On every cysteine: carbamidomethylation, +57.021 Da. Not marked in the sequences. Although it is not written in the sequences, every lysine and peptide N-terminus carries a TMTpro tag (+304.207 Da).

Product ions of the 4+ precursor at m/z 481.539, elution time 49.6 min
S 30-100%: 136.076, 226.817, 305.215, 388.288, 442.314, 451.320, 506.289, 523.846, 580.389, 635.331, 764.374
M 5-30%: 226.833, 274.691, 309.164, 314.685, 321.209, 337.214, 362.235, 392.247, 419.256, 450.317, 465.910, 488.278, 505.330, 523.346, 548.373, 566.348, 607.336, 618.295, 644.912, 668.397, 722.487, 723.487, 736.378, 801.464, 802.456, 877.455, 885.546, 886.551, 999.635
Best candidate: GGSEELYKK
Probability correct: 99%
Other candidates: none close
Mods: only the fixed ones
Calculated mass: 1922.1295 Da
Explained intensity: 65%
Bonds covered: 8 of 8
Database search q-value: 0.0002
Measured neutral mass: 1922.127 Da
Peak assignments: 451.320 [y1], 442.314 [y2(2+)], 523.846 [y3(2+)], 580.389 [y4(2+)], 644.912 [y5(2+)], 362.235 [b1], 419.256 [b2], 506.289 [b3], 635.331 [b4], 764.374 [b5], 877.455 [b6], 488.278 [b3-H2O], 607.336 [a4], 736.378 [a5], 136.076 [immonium Y], 305.215 [intact tag]

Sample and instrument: Digested with trypsin. Instrument: Orbitrap Fusion Lumos.